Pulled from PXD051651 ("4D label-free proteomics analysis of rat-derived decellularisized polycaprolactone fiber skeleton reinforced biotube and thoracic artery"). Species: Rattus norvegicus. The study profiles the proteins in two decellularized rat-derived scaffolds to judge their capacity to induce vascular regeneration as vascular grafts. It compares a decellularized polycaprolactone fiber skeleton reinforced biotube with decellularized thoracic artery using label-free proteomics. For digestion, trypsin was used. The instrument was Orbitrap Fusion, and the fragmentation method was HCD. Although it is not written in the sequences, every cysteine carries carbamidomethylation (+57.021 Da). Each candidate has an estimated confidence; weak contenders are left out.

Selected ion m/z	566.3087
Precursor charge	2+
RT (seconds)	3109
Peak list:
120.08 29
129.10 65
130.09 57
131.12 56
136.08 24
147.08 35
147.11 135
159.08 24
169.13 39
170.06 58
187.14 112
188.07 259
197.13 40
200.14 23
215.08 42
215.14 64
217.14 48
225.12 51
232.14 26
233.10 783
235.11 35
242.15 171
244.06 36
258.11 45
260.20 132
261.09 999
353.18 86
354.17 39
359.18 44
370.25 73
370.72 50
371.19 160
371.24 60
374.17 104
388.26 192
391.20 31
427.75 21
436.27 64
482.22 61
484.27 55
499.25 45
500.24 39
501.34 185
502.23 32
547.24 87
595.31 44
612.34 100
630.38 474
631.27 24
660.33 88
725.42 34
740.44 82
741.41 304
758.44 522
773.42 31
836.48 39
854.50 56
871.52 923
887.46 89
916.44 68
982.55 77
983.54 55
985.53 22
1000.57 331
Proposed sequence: MELQEIQLK
Confidence: low
Runners-up: MEIQEIQLK (low)
I/L variants: identical fragment masses.
Observed mass: 1130.603 Da
Interpreted peaks (top candidate): 261.09 b2, 871.52 y7, 233.10 a2, 758.44 y6, 630.38 y5, 1000.57 y8, 741.41 y6-17, 388.26 y3, 501.34 y4, 242.15 int LQ, 371.19 int ELQ, 147.11 y1, 260.20 y2, 374.17 b3, 353.18 int ELQ-18, 740.44 y6-18, 982.55 y8-18, 370.25 y3-18, 129.10 y1-18, 436.27 y7^2, 130.09 y1-17, 854.50 y7-17, 983.54 y8-17, 484.27 int LQEI, 370.72 y6-18^2, 499.25 int QEIQ, 258.11 int QE, 500.24 int ELQE, 502.23 b4, 631.27 b5, 427.75 y7-17^2